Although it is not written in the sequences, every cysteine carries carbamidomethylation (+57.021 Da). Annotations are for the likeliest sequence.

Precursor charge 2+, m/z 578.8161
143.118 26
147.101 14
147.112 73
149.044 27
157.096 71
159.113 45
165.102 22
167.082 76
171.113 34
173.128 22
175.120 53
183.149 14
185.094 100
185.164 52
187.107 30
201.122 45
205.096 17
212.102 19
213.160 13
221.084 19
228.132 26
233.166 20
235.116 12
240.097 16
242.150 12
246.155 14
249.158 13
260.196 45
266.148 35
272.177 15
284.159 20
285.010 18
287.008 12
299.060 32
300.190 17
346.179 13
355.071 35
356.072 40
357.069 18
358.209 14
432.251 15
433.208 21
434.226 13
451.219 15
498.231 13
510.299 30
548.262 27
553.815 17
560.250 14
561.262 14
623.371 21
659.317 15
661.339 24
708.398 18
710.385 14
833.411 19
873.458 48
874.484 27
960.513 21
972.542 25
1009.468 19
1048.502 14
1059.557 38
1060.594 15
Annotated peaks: y1 +K 147.112, y2 +I 260.196, y4 +SY 510.299, y5 +L 623.371, y7 +YS 873.458, y8 +V 972.542, y9 +S 1059.557, b2 +PS 185.094, b3 +V 284.159, b2-H2O 167.082, b3-H2O 266.148, a2 157.096, int YSLS 451.219
ID: PSVYSLSYIK
Probability correct: 0.99
Monoisotopic mass: 1155.6176 Da; Share of listed intensity explained: 35%; Cleavages seen: 7 of 9; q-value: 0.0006; Protein match: Ornithine decarboxylase antizyme 3 (OAZ3, Q9UMX2); Location: 8-17; Taxon: Homo sapiens; Measured neutral mass: 1155.618 Da

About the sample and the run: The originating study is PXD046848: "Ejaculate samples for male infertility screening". Species of origin: Homo sapiens. Sample conditions: material: spermatozoa; clinical group: healthy normozoospermic fertile. Digestion protease: trypsin. The peptides were measured on Q Exactive HF.